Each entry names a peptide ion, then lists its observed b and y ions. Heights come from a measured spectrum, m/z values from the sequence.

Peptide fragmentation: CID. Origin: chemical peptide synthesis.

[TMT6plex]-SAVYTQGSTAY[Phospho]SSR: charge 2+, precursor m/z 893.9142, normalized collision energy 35
262.151 1 y2
317.202 28 b1
349.183 6 y3
388.239 60 b2
487.308 100 b3
592.213 14 y4
650.371 73 b4
663.250 17 y5
751.419 46 b5
764.297 24 y6
851.329 31 y7
879.477 49 b6
908.351 57 y8
936.499 34 b7
1023.531 25 b8
1124.578 14 b9
1137.457 68 y10
1195.616 15 b10
1300.521 78 y11
1399.589 27 y12
1438.645 10 b11
1470.626 16 y13
1525.677 4 b12
1612.709 8 b13

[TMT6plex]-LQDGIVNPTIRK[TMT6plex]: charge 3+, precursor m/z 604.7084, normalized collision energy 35
188.642 2 y1²⁺
323.234 2 y3²⁺
343.254 13 b1
376.276 15 y1
422.284 13 y5²⁺
471.313 14 b2
479.306 7 y6²⁺
528.840 6 y7²⁺
532.377 2 y2
585.382 4 y8²⁺
586.340 68 b3
613.893 100 y9²⁺
643.361 13 b4
645.461 2 y3
671.406 17 y10²⁺
718.925 10 b11²⁺
735.435 23 y11²⁺
746.509 1 y4
756.445 24 b5
843.561 12 y5
855.514 13 b6
957.604 7 y6
969.557 14 b7
1056.673 4 y7
1226.778 1 y9

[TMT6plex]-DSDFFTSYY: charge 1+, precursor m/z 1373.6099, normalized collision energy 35
432.229 5 b2
547.256 100 b3
694.325 51 b4
841.393 79 b5
942.441 60 b6
1029.473 77 b7
1192.536 98 b8

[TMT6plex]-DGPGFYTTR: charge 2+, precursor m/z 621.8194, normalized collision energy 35
175.119 1 y1
276.167 2 y2
344.177 3 y5²⁺
345.197 66 b1
377.214 3 y3
402.219 12 b2
499.271 2 b3
540.278 7 y4
556.293 13 b4
687.346 5 y5
703.361 41 b5
744.367 5 y6
841.420 19 y7
866.425 32 b6
898.442 100 y8
967.472 15 b7
1068.520 13 b8

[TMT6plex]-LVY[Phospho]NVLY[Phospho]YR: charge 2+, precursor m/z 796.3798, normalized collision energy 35
338.182 28 y2
343.254 77 b1
397.186 1 y5²⁺
442.323 39 b2
454.207 2 y6²⁺
575.722 8 y7²⁺
581.212 94 y3
625.256 15 y8²⁺
685.352 39 b3
694.296 56 y4
799.395 12 b4
898.464 67 b5
907.407 27 y6
1011.548 100 b6
1150.437 38 y7
1249.505 65 y8
1254.577 37 b7
1417.641 27 b8

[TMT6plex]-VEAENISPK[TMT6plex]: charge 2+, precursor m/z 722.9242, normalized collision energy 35
329.239 14 b1
376.276 24 y1
458.281 32 b2
473.328 100 y2
529.318 17 b3
560.361 53 y3
658.361 37 b4
673.445 15 y4
772.404 38 b5
787.488 28 y5
885.488 58 b6
916.530 15 y6
972.520 65 b7
987.567 26 y7
1069.573 1 b8
1116.610 23 y8

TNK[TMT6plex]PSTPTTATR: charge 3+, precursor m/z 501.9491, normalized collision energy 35
175.119 1 y1
216.098 4 b2
276.167 1 y2
287.182 17 b3²⁺
323.680 20 y6²⁺
335.708 5 b4²⁺
347.204 1 y3
374.203 3 y7²⁺
379.224 8 b5²⁺
429.748 62 b6²⁺
448.251 11 y4
466.246 100 y9²⁺
478.274 4 b7²⁺
528.798 1 b8²⁺
549.299 3 y5
573.356 51 b3
579.322 1 b9²⁺
644.875 20 y10²⁺
646.352 47 y6
670.409 1 b4
747.400 8 y7
757.441 4 b5
834.432 3 y8
858.488 5 b6
931.484 9 y9

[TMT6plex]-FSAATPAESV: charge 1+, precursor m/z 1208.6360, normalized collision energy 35
377.239 6 b1
464.271 19 b2
502.251 5 y5
535.308 33 b3
603.298 2 y6
606.345 59 b4
707.393 100 b5
804.445 1 b6
832.405 1 y9
875.482 18 b7
1004.525 56 b8
1091.557 26 b9

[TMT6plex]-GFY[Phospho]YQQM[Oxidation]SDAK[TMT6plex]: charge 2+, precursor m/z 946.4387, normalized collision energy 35
287.192 2 b1
376.276 17 y1
434.260 6 b2
447.313 100 y2
526.766 1 y7²⁺
562.340 7 y3
649.372 17 y4
677.290 12 b3
796.407 9 y5
840.353 12 b4
924.466 8 y6
968.412 16 b5
1052.524 6 y7
1096.470 18 b6
1215.588 7 y8
1243.506 7 b7
1330.538 1 b8
1445.565 64 b9
1458.617 3 y9
1516.602 8 b10
1605.686 2 y10